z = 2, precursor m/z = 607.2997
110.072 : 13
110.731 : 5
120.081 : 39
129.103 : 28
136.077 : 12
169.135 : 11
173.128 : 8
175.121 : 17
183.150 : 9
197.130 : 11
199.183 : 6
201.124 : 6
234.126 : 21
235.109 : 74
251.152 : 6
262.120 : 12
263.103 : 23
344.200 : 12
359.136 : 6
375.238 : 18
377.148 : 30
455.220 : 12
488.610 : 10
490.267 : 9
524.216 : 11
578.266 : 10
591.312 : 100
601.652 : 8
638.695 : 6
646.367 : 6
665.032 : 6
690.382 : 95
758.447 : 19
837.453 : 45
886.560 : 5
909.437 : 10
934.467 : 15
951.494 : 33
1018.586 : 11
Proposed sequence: DFNFVTDTVR
Reliability: 99%
Next best: -
Mods: none
Elemental formula: C54H80N14O18
Theoretical neutral mass: 1212.5775 Da
Error: +6.0 ppm
Backbone bonds with an ion: 7 of 9
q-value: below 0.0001
From protein: NAD dependent epimerase/dehydratase, LLPSF_EDH_00030 family (DEACI_2051, A0A8S0Y0I8)
Residues: 264-273
Protein's organism: Acididesulfobacillus acetoxydans
Neutral mass: 1212.585 Da
Order not shown by the fragments: D1-F2, T8-V9
Matched peaks: 120.081 (imm F) | 173.128 (int VT-CO) | 175.121 (y1) | 201.124 (int VT) | 234.126 (int FN-CO) | 235.109 (a2) | 262.120 (int FN) | 263.103 (b2) | 359.136 (b3-H2O) | 375.238 (y3) | 377.148 (b3) | 490.267 (y4) | 524.216 (b4) | 591.312 (y5) | 690.382 (y6) | 837.453 (y7) | 934.467 (y8-NH3) | 951.494 (y8)

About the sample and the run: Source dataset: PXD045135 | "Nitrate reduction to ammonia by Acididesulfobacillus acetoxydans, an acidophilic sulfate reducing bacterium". Sampled organism(s): Acididesulfobacillus acetoxydans. Acididesulfobacillus acetoxydans, an acidophilic sulfate reducer, was grown with nitrate or sulfate as electron acceptor to find enzymes of dissimilatory nitrate reduction to ammonium. Comparative proteomics of four biological replicates per condition was performed. Sample conditions: strain: DSM 29876; material: cells; medium: anoxic basal medium with glycerol and yeast extract; time: mid-exponential phase; treatment: sulfate as electron acceptor (20 mM sulfate). Enzymatic digestion was performed using trypsin. Spectra were acquired by HCD fragmentation; the instrument was Orbitrap Exploris 480.